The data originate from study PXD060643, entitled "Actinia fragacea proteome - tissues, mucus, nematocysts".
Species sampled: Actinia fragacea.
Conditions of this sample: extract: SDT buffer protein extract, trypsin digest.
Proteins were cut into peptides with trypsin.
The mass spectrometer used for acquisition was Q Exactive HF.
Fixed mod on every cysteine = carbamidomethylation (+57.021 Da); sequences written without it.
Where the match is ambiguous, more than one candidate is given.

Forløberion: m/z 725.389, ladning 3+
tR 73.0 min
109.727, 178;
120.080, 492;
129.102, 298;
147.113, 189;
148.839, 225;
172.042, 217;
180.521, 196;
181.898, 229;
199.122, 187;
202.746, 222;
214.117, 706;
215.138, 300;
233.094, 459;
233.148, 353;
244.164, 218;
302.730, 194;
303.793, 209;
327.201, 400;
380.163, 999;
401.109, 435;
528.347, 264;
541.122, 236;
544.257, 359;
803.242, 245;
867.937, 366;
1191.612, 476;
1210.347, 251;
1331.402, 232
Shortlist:
1. VNLLSDLDICQEVFGVKPK [fairly high, 90%]
Matched intensity: 37%
Backbone bonds with an ion: 7 of 18
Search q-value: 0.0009
From protein: Thymus-specific serine protease-like isoform X1 (LOC116291661, A0A6P8HII0)
Neutral mass: 2173.145 Da
Residues whose order the peaks leave open: V1-N2, S5-I9, C10-F14, G15-K17
Assignments: 120.080 F immonium | 129.102 y1-H2O | 147.113 y1 | 214.117 b2 | 244.164 y2 | 327.201 b3 | 528.347 y5 | 867.937 y15++ | 1191.612 y10